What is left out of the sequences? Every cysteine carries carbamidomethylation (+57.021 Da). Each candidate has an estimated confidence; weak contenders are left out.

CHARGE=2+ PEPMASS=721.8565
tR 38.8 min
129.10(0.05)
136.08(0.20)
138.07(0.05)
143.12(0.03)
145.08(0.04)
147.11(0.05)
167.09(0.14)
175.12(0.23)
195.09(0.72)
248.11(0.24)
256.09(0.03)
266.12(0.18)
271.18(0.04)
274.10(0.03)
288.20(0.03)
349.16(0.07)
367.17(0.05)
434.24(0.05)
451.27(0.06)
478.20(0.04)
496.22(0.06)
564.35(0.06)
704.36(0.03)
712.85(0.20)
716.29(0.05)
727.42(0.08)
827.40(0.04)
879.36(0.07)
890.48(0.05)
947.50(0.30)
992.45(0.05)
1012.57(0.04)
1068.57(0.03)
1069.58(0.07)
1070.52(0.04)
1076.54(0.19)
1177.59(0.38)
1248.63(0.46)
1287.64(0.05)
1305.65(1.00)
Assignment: HGATEGYYIYLR (very strong)
PTMs: none | Formula: C67H95N17O19 | Precursor mass error: -0.4 ppm | Bonds covered: 11 of 11 | Neutral mass: 1441.698 Da
Assigned peaks: 175.12 = y(1); 288.20 = y(2); 451.27 = y(3); 564.35 = y(4); 727.42 = y(5); 890.48 = y(6); 947.50 = y(7); 1076.54 = y(8); 1177.59 = y(9); 1248.63 = y(10); 1305.65 = y(11); 195.09 = b(2); 266.12 = b(3); 367.17 = b(4); 496.22 = b(5); 879.36 = b(8); 992.45 = b(9); 271.18 = y(2)-NH3; 434.24 = y(3)-NH3; 1287.64 = y(11)-H2O; 248.11 = b(3)-H2O; 349.16 = b(4)-H2O; 478.20 = b(5)-H2O; 167.09 = a(2); 712.85 = precursor-H2O++; 136.08 = imm. Y

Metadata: Peptides were produced with trypsin as the protease. These are HCD spectra acquired on Orbitrap Exploris 480.